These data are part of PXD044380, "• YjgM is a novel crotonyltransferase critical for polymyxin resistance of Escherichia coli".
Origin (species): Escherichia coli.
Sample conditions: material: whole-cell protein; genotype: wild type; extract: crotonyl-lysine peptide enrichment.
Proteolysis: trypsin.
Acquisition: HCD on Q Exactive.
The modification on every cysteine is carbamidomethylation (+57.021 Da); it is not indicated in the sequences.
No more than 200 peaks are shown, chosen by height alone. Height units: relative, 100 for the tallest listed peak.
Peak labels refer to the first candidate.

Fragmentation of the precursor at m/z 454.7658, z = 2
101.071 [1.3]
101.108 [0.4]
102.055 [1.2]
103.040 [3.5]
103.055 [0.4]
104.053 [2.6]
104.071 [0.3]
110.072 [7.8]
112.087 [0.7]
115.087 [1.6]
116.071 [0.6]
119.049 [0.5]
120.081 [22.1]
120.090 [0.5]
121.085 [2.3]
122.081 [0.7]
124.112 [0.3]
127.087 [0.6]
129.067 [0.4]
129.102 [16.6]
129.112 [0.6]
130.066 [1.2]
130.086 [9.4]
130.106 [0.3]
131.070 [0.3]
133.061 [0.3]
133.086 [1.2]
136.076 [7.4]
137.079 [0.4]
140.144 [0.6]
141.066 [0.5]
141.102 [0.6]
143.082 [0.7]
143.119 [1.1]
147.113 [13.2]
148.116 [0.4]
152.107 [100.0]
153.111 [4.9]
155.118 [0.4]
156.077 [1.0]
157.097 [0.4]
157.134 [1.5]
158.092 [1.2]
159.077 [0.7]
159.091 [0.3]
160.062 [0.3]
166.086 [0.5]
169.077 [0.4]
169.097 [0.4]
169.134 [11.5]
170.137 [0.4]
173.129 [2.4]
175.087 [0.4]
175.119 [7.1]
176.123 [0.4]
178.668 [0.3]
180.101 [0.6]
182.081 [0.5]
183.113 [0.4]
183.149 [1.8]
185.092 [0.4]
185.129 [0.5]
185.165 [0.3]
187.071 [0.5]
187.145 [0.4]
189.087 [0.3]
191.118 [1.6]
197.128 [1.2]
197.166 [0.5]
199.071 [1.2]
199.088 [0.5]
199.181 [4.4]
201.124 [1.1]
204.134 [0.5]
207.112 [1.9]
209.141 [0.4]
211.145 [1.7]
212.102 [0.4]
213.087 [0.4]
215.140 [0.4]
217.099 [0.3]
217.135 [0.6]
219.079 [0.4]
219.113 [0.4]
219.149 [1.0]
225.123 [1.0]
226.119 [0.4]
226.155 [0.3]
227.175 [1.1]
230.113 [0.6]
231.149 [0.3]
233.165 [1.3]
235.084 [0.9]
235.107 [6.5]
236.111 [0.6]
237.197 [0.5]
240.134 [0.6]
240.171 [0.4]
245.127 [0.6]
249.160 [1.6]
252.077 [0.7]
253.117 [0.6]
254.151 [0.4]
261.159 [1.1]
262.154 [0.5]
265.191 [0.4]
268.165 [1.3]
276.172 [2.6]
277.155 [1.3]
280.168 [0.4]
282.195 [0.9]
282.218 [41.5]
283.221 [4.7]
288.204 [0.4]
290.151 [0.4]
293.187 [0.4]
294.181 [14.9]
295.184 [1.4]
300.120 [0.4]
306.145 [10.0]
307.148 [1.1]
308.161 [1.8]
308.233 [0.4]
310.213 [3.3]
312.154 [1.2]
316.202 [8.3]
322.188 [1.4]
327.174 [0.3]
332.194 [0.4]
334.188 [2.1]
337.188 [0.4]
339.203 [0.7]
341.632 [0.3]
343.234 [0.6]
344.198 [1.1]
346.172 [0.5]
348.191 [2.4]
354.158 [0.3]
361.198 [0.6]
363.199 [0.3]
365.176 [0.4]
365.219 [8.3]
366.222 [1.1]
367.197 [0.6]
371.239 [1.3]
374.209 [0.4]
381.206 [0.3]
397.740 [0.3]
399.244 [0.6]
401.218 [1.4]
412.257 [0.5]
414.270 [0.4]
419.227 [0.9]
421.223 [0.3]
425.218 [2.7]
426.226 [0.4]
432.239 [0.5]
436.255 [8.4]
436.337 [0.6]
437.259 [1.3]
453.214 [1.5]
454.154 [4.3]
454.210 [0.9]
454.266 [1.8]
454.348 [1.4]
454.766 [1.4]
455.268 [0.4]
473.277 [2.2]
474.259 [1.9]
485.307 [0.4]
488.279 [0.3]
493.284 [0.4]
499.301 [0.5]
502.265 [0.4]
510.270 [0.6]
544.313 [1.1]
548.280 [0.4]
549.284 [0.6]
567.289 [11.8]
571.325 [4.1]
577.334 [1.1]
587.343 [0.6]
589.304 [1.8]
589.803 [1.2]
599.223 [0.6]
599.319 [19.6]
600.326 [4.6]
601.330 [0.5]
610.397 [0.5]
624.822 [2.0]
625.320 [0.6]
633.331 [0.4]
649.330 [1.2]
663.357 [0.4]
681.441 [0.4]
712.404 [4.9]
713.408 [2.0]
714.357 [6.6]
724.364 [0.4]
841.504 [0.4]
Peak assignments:
147.11 y1 +K
294.18 y2 +F
365.22 y3 +A
436.26 y4 +A
599.32 y5 +Y
712.40 y6 +I
310.21 b2 +K(cr)I
473.28 b3 +Y
544.31 b4 +A
129.10 y1-H2O
130.09 y1-NH3
276.17 y2-H2O
277.16 y2-NH3
348.19 y3-NH3
419.23 y4-NH3
293.19 b2-NH3
169.13 a1
282.22 a2
454.77 precursor++
115.09 internal AA-CO
143.08 internal AA
191.12 internal AF-CO
207.11 internal YA-CO
219.11 internal AF
235.11 internal YA
290.15 internal AAF
306.15 internal YAA
453.21 internal YAAF
101.11 immonium K
120.08 immonium F
136.08 immonium Y
121.09 immonium F isotope
137.08 immonium Y isotope
148.12 y1 isotope
170.14 a1 isotope
236.11 internal YA isotope
283.22 a2 isotope
295.18 y2 isotope
307.15 internal YAA isotope
366.22 y3 isotope
437.26 y4 isotope
455.27 precursor++ isotope
600.33 y5 isotope
601.33 y5 2nd isotope
713.41 y6 isotope
Putative peptide: K(cr)IYAAFK (confidence 0.99)
Modifications: crotonylation on K1 | Elemental formula: C46H69N9O10 | Calculated monoisotopic mass: 907.5167 Da | Precursor mass error: +0.3 ppm | Matched intensity: 47% | Protein: Pyruvate dehydrogenase E1 component (aceE, P0AFG9) | Position in protein: 369-375 | Order not shown by the fragments: none